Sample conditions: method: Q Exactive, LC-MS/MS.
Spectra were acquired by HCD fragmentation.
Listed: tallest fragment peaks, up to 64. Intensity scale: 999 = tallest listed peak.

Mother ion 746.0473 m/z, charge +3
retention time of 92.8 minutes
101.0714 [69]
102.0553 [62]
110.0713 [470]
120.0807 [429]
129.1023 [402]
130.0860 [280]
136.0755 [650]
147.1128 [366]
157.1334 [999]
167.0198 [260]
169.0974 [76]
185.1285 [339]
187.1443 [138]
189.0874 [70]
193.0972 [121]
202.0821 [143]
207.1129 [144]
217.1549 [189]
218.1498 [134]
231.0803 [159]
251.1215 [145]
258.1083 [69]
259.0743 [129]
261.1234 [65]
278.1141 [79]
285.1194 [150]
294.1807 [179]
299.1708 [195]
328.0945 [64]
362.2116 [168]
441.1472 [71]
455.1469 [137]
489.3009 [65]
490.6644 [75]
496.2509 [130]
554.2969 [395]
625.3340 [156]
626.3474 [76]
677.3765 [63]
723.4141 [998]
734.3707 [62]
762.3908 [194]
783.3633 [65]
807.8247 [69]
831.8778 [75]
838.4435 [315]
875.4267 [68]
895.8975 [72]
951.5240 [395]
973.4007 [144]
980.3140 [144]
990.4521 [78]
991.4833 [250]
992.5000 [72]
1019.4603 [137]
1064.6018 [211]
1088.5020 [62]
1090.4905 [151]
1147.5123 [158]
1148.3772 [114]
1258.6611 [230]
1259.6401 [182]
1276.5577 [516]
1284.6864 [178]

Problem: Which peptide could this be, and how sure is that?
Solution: AINSTYNTSGYILDPHTAVAK (confidence 0.99)

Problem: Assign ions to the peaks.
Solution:
y1 +K: 147.1128
y2 +A: 218.1498
y5 +TAV: 489.3009
y7 +PH: 723.4141
y7++: 362.2116
y8 +D: 838.4435
y9 +L: 951.5240
y10 +I: 1064.6018
y12 +GY: 1284.6864
b2 +AI: 185.1285
b3 +N: 299.1708
y1-H2O: 129.1023
y1-NH3: 130.0860
a2: 157.1334
internal ST: 189.0874
internal NS: 202.0821
internal YN: 278.1141
imm. H: 110.0713
imm. Y: 136.0755